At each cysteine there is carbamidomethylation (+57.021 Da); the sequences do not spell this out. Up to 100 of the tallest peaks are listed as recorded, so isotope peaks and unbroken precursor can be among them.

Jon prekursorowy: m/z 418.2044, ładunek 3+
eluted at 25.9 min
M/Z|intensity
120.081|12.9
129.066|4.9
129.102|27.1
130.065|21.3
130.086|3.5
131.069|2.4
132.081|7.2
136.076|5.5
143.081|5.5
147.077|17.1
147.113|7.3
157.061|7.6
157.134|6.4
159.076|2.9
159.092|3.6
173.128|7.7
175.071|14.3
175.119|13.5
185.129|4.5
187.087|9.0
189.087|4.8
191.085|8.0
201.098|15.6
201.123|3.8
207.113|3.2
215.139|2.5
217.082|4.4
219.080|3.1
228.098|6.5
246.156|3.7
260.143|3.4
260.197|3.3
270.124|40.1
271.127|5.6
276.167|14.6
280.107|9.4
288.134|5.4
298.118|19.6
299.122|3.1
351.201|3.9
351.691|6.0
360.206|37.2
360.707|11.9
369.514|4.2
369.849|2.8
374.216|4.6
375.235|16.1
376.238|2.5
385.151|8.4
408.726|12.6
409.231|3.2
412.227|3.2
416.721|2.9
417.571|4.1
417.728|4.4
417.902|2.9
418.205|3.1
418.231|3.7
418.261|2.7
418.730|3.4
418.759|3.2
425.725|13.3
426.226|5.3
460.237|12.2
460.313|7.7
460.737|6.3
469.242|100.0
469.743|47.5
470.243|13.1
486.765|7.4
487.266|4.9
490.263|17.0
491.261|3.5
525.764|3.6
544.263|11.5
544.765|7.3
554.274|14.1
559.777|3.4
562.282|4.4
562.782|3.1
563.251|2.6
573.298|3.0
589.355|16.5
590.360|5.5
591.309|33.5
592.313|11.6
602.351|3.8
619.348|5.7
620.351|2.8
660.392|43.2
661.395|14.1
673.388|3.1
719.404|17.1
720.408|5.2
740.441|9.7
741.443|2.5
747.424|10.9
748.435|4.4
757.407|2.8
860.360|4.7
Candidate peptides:
* EWSMKTDVTR (confident)
Calculated monoisotopic mass: 1251.5918 Da
Mass error: -0.3 ppm
Explained intensity: 49%
Cleavages seen: 9 of 9
Stretches of unproven order: none
Fragment ions:
m/z 175.119: y1
m/z 276.167: y2
m/z 375.235: y3
m/z 490.263: y4
m/z 591.309: y5
m/z 719.404: y6
m/z 360.206: y6++
m/z 425.725: y7++
m/z 469.242: y8++
m/z 562.282: y9++
m/z 573.298: y5-H2O
m/z 351.201: y6-H2O++
m/z 351.691: y6-NH3++
m/z 460.237: y8-H2O++
m/z 298.118: b2-H2O
m/z 385.151: b3-H2O
m/z 860.360: b7-H2O
m/z 288.134: a2
m/z 418.205: precursor+++
m/z 173.128: internal VT-CO
m/z 189.087: internal TD-CO
m/z 191.085: internal SM-CO
m/z 201.123: internal VT
m/z 217.082: internal TD
m/z 219.080: internal SM
m/z 260.143: internal MK
m/z 159.092: W immonium
m/z 299.122: b2-H2O isotope
m/z 360.707: y6++ isotope
m/z 376.238: y3 isotope
m/z 426.226: y7++ isotope
m/z 460.737: y8-H2O++ isotope
m/z 469.743: y8++ isotope
m/z 470.243: y8++ 2nd isotope
m/z 491.261: y4 isotope
m/z 562.782: y9++ isotope
m/z 592.313: y5 isotope
m/z 720.408: y6 isotope

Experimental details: Experimental condition: run type: standard. The fragmentation method was HCD. The sample consists of synthetic peptides.